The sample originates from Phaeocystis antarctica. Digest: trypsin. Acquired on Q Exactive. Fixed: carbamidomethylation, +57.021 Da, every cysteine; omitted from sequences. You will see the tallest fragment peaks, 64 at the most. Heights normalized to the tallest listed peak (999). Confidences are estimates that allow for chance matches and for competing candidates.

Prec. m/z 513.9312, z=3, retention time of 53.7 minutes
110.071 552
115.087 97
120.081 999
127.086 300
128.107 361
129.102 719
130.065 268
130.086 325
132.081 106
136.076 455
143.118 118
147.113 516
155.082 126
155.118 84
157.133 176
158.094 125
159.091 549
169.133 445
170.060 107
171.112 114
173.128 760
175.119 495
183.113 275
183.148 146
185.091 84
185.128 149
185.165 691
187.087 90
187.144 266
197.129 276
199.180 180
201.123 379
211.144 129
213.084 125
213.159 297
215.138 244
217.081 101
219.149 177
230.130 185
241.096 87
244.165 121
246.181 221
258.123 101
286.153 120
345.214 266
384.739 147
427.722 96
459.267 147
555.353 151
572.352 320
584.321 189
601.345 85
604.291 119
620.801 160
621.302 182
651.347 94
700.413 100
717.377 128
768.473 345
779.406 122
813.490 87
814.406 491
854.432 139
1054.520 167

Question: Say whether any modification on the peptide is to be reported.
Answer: Nope.

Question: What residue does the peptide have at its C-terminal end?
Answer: Lysine (K).

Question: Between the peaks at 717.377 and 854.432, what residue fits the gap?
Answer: Subtraction gives 137.055, which matches the residue mass of histidine (H) (137.059).

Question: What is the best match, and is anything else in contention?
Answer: VTVWAEHLNDEVK, probability 0.99

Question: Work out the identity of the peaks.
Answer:
- 173.128: a2+
- 129.102: y1-H2O+
- 110.071: immonium H
- 159.091: immonium W
- 147.113: y1+
- 201.123: b2+
- 130.086: y1-NH3+
- 183.113: b2-H2O+
- 246.181: y2+
- 621.302: y10++ isotope
- 1054.520: y9+
- 620.801: y10++
- 854.432: y7+
- 717.377: y6+
- 604.291: y5+
- 427.722: y7++

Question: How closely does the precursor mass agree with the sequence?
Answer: Calc. m/z 513.9316, error -0.7 ppm.

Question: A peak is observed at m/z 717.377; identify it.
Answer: What appears at m/z 717.377 is y6+, namely the last 6 residues (LNDEVK), charge 1+.

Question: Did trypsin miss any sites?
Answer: It has none.